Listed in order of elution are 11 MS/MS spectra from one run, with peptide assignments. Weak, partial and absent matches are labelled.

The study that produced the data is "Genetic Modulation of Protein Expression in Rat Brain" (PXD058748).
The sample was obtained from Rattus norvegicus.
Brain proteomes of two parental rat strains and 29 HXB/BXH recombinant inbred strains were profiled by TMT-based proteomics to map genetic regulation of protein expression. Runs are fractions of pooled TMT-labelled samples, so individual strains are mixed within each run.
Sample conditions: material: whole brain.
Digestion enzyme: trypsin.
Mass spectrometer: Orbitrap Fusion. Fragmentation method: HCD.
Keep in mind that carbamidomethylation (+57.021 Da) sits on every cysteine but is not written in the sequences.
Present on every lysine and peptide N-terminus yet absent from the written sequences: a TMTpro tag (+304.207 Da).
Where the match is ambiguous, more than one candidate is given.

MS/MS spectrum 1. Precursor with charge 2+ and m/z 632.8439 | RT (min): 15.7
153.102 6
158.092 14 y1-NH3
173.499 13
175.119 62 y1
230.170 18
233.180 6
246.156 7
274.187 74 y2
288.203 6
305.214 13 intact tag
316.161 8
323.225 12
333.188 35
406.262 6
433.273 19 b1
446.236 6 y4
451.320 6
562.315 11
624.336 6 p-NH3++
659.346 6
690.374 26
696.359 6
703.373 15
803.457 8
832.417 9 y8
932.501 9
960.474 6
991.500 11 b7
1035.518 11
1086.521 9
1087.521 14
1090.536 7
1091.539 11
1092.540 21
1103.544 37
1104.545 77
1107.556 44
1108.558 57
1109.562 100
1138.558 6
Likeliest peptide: QSVAEGDVR (confidence 65%)

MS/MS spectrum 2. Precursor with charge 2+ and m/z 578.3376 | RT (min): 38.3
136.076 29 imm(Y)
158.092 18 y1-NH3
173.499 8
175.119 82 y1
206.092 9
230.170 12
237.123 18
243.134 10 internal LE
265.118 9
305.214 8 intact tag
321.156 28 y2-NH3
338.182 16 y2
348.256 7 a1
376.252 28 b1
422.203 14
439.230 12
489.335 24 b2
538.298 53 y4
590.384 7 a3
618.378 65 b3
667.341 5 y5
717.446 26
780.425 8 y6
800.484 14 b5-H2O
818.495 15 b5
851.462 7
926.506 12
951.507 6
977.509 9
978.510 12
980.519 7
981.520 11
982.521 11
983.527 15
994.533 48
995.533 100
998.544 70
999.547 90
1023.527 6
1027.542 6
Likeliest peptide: ALESLYR (confidence 60%) / AIESLYR (confidence 10%)

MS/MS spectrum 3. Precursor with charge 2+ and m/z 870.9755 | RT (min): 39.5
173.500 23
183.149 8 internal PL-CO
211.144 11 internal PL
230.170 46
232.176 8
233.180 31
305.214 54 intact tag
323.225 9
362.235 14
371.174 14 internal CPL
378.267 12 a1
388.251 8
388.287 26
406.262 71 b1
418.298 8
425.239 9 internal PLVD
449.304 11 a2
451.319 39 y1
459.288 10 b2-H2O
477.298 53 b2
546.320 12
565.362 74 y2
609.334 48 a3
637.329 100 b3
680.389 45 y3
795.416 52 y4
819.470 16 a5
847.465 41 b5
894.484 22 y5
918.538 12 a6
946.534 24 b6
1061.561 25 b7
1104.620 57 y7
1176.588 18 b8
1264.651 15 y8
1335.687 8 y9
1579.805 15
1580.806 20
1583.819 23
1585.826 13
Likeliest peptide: TACPLVDDNK (confidence 99%)
Calculated monoisotopic mass: 1739.9373 Da
Error: -0.5 ppm
Matched intensity: 77%

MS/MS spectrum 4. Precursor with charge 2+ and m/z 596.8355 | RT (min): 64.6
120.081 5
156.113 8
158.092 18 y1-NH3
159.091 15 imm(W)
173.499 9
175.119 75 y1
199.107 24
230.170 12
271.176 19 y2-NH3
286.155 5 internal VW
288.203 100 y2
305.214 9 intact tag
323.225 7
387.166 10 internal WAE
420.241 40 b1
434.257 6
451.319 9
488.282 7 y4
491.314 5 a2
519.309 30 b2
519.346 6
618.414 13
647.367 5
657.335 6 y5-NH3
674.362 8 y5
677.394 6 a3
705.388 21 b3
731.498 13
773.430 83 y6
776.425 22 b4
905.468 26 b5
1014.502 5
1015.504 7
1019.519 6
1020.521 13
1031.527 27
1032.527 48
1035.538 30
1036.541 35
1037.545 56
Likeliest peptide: DVWAELR (confidence 90%)
Calculated monoisotopic mass: 1191.6573 Da
Error: -0.7 ppm
Matched intensity: 60%
From protein: Carnitine O-palmitoyltransferase 2, mitochondrial (Cpt2, P18886)
Position in protein: 297-303

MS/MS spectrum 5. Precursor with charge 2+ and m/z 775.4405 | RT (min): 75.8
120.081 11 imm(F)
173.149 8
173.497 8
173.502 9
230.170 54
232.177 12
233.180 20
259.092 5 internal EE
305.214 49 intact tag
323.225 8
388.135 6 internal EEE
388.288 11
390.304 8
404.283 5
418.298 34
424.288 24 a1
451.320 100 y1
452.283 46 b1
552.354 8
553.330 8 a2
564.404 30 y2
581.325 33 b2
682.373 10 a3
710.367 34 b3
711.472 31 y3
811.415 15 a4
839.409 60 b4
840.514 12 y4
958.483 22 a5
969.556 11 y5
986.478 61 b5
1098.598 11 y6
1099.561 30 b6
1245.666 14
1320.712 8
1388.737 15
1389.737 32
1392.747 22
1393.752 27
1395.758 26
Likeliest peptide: FEEEFIK (confidence 90%)
Calculated monoisotopic mass: 1548.8685 Da
Error: -1.3 ppm
Matched intensity: 65%

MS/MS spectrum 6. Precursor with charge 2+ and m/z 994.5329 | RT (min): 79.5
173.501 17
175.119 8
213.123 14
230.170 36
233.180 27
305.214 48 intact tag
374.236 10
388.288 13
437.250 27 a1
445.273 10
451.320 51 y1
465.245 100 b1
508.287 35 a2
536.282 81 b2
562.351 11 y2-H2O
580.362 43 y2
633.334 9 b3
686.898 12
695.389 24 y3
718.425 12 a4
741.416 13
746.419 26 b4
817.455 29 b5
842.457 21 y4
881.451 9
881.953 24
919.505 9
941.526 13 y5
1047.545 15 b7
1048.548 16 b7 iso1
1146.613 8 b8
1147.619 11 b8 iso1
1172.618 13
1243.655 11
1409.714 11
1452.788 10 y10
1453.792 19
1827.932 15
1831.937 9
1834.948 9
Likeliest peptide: CAPLATEVFDEK (confidence 99%)
Calculated monoisotopic mass: 1987.0582 Da
Error: -3.5 ppm
Matched intensity: 67%
From protein: A-kinase anchor protein 12 (Akap12, Q5QD51)
Position in protein: 375-386

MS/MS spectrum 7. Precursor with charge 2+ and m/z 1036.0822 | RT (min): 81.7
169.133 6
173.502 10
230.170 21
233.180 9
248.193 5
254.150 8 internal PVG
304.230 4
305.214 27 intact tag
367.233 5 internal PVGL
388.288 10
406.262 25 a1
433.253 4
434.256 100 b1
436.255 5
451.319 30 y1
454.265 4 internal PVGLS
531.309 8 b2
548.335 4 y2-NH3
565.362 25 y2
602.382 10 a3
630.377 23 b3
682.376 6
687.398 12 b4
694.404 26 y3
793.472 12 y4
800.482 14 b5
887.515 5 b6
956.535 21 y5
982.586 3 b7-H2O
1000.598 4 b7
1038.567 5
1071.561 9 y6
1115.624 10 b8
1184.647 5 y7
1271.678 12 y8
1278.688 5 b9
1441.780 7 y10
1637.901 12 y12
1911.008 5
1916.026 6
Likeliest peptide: EPVGLSIDYVENK (confidence 99%)
Calculated monoisotopic mass: 2070.1494 Da
Error: +0.2 ppm
Matched intensity: 82%

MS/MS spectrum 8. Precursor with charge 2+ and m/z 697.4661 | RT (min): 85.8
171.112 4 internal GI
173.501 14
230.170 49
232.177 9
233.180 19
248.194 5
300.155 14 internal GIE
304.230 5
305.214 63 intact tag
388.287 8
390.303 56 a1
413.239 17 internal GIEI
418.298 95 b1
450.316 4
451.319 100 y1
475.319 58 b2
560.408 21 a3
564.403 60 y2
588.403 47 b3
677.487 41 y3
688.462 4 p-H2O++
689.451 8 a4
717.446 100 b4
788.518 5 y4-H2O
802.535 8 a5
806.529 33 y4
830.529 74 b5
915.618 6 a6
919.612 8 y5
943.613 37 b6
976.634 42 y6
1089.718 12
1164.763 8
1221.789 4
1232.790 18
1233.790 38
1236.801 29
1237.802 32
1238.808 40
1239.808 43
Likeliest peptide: IGIEIIK (confidence 90%)
Calculated monoisotopic mass: 1392.9201 Da
Error: -1.8 ppm
Matched intensity: 73%

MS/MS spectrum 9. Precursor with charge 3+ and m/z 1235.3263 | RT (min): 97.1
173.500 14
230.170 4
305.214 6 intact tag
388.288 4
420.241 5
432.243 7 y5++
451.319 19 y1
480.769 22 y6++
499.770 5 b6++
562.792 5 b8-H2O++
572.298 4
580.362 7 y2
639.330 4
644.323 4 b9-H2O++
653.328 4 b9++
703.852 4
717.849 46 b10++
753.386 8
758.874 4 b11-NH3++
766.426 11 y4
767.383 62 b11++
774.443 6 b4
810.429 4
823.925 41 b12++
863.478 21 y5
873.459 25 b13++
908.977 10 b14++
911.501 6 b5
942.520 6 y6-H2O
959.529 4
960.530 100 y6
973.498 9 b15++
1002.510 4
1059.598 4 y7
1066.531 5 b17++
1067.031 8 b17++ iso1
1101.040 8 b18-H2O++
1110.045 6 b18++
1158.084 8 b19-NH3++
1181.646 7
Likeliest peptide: NLNQHSGSYEVIVAEGESLLLSVPPGEEK (confidence 99%)
Calculated monoisotopic mass: 3702.9602 Da
Error: -0.8 ppm
Matched intensity: 87%
From protein: Microtubule-actin cross-linking factor 1 (Macf1, D3ZHV2)
Position in protein: 2780-2808

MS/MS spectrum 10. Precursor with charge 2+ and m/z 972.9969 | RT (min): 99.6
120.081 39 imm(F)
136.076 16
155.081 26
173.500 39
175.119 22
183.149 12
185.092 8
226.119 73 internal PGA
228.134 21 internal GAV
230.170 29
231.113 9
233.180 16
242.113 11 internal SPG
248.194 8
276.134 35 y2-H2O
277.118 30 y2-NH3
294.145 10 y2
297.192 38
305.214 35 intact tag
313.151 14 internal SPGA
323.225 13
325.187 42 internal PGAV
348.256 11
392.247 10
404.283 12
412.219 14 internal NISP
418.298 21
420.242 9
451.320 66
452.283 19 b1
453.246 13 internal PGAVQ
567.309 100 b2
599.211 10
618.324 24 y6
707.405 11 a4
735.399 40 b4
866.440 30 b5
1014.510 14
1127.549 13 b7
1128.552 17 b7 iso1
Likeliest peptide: FDPAMFNISPGAVQF (confidence 90%)
Calculated monoisotopic mass: 1943.9776 Da
Error: +0.8 ppm
Matched intensity: 60%

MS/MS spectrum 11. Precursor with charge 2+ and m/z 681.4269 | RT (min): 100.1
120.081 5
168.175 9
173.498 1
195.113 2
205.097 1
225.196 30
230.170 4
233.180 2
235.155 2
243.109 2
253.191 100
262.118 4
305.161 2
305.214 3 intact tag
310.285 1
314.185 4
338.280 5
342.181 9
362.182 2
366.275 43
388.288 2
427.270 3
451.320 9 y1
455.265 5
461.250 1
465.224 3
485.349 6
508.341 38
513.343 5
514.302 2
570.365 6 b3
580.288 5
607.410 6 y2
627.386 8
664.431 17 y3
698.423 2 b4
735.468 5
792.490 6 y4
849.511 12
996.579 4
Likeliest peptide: APPQGRK (confidence 40%)